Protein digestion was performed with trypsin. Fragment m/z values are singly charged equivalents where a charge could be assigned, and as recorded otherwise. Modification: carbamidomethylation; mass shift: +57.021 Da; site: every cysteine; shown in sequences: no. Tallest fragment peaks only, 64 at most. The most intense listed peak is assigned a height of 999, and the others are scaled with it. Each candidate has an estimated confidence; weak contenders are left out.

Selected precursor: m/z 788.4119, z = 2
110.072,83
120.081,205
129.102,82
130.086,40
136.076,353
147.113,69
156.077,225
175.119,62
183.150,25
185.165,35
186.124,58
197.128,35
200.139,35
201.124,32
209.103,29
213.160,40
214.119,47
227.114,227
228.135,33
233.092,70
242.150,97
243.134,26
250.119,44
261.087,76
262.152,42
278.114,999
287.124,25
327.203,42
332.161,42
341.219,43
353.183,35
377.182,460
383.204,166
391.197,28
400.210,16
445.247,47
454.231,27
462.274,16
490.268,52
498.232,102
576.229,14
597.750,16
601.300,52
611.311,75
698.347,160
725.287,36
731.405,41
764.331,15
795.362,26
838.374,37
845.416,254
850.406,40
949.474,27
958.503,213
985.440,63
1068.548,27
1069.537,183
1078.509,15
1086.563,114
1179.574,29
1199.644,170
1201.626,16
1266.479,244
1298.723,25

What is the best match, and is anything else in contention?
#1 YNVLQLFSLDGVAH, 99%

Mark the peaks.
m/z 110.07: H immonium
m/z 120.08: F immonium
m/z 136.08: Y immonium
m/z 156.08: y1
m/z 185.17: int VL-CO
m/z 186.12: int NV-CO
m/z 201.12: int SL
m/z 209.10: y2-H2O
m/z 213.16: int VL
m/z 214.12: int NV
m/z 227.11: y2
m/z 228.14: int GVA
m/z 242.15: int LQ
m/z 250.12: a2
m/z 261.09: b2-NH3
m/z 278.11: b2
m/z 327.20: int NVL
m/z 341.22: int VLQ
m/z 377.18: b3
m/z 383.20: y4
m/z 462.27: a4
m/z 490.27: b4
m/z 498.23: y5
m/z 601.30: b5-NH3
m/z 611.31: y6
m/z 698.35: y7
m/z 731.41: b6
m/z 845.42: y8
m/z 958.50: y9
m/z 1068.55: y10-H2O
m/z 1069.54: y10-NH3
m/z 1086.56: y10
m/z 1199.64: y11
m/z 1298.72: y12

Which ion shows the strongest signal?
Peak m/z 278.114 -> b2: the first 2 residues (YN), charge 1+.